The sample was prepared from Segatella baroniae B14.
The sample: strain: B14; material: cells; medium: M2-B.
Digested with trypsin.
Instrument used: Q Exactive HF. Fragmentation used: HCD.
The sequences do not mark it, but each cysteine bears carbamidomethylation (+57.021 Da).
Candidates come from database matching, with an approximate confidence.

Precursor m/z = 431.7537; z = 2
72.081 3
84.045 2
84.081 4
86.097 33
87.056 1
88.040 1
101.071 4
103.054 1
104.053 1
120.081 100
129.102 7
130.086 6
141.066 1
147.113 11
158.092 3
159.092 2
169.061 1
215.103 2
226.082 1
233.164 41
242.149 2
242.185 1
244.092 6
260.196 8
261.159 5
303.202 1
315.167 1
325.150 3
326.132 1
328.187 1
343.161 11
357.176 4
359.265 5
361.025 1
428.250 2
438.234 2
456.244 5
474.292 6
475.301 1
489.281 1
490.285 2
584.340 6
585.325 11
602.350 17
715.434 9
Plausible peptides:
1. FLQDVLK, 99%
PTMs: none
Chemical formula: C41H67N9O11
Theoretical neutral mass: 861.4960 Da
Matched intensity: 92%
Taxon: Segatella baroniae
Observed mass: 861.493 Da
Residues the ladder does not order: none
Identified fragments: 147.11 = y1 +K; 260.20 = y2 +L; 359.27 = y3 +V; 474.29 = y4 +D; 602.35 = y5 +Q; 715.43 = y6 +L; 261.16 = b2 +FL; 129.10 = y1-H2O; 130.09 = y1-NH3; 242.19 = y2-H2O; 584.34 = y5-H2O; 585.33 = y5-NH3; 233.16 = a2; 215.10 = internal DV; 242.15 = internal LQ; 244.09 = internal QD; 328.19 = internal DVL; 343.16 = internal QDV; 357.18 = internal LQD; 456.24 = internal LQDV; 72.08 = Imm-V; 84.05 = Imm-Q-NH3; 84.08 = Imm-K-NH3; 86.10 = Imm-L/I; 88.04 = Imm-D; 101.07 = Imm-Q; 120.08 = Imm-F